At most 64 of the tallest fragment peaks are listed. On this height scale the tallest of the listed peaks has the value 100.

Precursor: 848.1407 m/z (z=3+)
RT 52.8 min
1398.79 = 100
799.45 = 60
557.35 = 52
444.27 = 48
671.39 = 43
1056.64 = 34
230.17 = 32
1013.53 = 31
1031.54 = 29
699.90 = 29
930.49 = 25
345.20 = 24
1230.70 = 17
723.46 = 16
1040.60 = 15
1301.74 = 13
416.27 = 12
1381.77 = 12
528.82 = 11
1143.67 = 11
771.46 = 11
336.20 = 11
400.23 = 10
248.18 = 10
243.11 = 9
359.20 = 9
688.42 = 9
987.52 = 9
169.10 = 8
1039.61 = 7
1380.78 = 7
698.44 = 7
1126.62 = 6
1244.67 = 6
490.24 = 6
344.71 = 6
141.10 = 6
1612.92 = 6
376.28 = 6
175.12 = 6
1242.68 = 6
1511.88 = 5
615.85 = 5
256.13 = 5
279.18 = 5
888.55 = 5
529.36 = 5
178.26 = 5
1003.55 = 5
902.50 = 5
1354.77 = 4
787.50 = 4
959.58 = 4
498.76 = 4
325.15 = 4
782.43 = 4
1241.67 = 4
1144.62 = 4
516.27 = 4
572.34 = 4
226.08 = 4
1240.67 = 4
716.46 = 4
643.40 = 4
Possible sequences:
#1 [TMT6plex]-DVINQMTIPASSPATAK[TMT6plex]PSR, probability 99%
Modified residues: a TMT 6/10/11-plex tag on the N-terminus and a TMT 6/10/11-plex tag on K17
Theoretical neutral mass: 2541.3991 Da
Error: +0.5 ppm
Cleavages seen: 18 of 19
What each peak is: 141.10 is internal PA-CO, 169.10 is internal PA, 175.12 is y1, 230.17 is tag ion, 243.11 is internal NQ, 256.13 is internal PAS, 345.20 is b1, 359.20 is y3, 416.27 is a2, 444.27 is b2, 528.82 is y8++, 529.36 is a3, 557.35 is b3, 572.34 is y9++, 615.85 is y10++, 643.40 is a4, 671.39 is b4, 698.44 is internal PATAK[TMT6plex], 699.90 is y12++, 716.46 is y4, 771.46 is a5, 782.43 is b5-NH3, 787.50 is y5, 799.45 is b5, 888.55 is y6, 902.50 is a6, 930.49 is b6, 959.58 is y7, 1003.55 is a7, 1013.53 is b7-H2O, 1031.54 is b7, 1039.61 is y8-NH3, 1056.64 is y8, 1126.62 is b8-H2O, 1143.67 is y9, 1144.62 is b8, 1230.70 is y10, 1241.67 is b9, 1242.68 is b9 M+1, 1301.74 is y11, 1380.78 is y12-H2O, 1381.77 is y12-NH3, 1398.79 is y12, 1511.88 is y13, 1612.92 is y14

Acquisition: Species sampled: Cricetulus griseus. The study compares the proteomes of antibody-producing Chinese hamster lung (CHL-YN) cells, antibody-producing CHO-K1 cells and Chinese hamster lung tissue. The aim is to find which features of the fast-growing CHL-YN host come from the tissue and which are unique to the cell line. Biological triplicates of each group were TMT10plex-labelled, pooled and fractionated into 24 fractions, so each run holds all groups. Sample details: tmt channels: CHO-K1-IgG cells, CHL-YN-IgG cells, lung tissue (triplicates); fraction: 12. Digested with trypsin. The measurements used Orbitrap Fusion Lumos as the mass spectrometer and HCD for fragmentation.